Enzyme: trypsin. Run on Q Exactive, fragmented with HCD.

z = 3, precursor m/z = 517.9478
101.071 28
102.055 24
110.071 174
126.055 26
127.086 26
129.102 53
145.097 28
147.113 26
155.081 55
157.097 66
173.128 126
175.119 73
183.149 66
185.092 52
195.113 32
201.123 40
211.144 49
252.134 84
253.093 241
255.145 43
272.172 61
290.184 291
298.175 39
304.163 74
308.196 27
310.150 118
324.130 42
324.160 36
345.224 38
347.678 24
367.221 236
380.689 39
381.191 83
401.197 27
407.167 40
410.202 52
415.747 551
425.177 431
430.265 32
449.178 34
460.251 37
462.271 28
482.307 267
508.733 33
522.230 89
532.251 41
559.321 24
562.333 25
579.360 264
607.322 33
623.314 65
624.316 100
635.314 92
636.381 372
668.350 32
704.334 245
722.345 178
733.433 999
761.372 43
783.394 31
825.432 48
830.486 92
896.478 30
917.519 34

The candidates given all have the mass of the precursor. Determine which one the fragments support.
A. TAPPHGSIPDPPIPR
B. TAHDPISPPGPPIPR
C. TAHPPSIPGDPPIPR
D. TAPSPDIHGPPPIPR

B fits best. b and y ions matched to peaks: 5 for A, 17 for B, 6 for C and 8 for D.

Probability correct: 0.99
Marked peaks: 175.119 is y1, 272.172 is y2, 482.307 is y4, 579.360 is y5, 290.184 is y5^2, 636.381 is y6, 733.433 is y7, 367.221 is y7^2, 830.486 is y8, 415.747 is y8^2, 917.519 is y9, 310.150 is b3, 425.177 is b4, 522.230 is b5, 635.314 is b6, 722.345 is b7, 410.202 is b8^2, 255.145 is y2-NH3, 562.333 is y5-NH3, 155.081 is b2-H2O, 407.167 is b4-H2O, 704.334 is b7-H2O, 401.197 is b8-H2O^2, 145.097 is a2, 607.322 is a6, 157.097 is int(SP-CO), 173.128 is int(IS-CO), 183.149 is int(PI-CO), 185.092 is int(SP), 195.113 is int(PP), 201.123 is int(IS), 211.144 is int(PI), 252.134 is int(PPG), 253.093 is int(HD), 298.175 is int(PIS), 308.196 is int(PPI), 324.130 is int(AHD), 462.271 is int(PGPPI), 559.321 is int(PPGPPI), 110.071 is immonium H